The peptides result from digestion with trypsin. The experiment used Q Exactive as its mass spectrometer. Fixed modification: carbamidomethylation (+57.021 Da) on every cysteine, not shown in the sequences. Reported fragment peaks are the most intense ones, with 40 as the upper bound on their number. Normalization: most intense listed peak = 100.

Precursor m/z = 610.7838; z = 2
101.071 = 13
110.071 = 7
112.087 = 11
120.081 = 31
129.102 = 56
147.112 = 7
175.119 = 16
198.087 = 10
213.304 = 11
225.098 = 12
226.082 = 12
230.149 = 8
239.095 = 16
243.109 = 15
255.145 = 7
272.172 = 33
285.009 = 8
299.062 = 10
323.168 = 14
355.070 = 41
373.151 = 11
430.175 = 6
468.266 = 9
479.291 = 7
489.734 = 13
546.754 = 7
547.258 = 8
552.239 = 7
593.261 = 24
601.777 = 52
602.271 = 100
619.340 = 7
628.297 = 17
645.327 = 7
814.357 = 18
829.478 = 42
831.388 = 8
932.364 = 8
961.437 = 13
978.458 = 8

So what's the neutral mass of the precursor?
That works out to 1219.553 Da: (m/z − 1.00728) × 2.

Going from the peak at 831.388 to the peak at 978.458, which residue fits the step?
That is a gap of 147.070, so it matches phenylalanine (F) (residue mass 147.068).

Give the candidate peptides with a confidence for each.
QNFGECGRPR
P(correct): 0.99
Lower-ranked matches: none in contention

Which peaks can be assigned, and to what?
101.071	a1
112.087	R-NH3 immonium
120.081	F immonium
175.119	y1
225.098	b2-H2O
226.082	b2-NH3
243.109	b2
255.145	y2-NH3
272.172	y2
323.168	y5²⁺
373.151	b3-NH3
430.175	b4-NH3
468.266	y4-NH3
489.734	y8²⁺
546.754	y9²⁺
547.258	y9²⁺ isotope
601.777	precursor-H2O²⁺
602.271	precursor-NH3²⁺
628.297	y5-NH3
645.327	y5
814.357	y7-NH3
831.388	y7
932.364	b8-NH3
961.437	y8-NH3
978.458	y8

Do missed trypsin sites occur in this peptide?
It has none.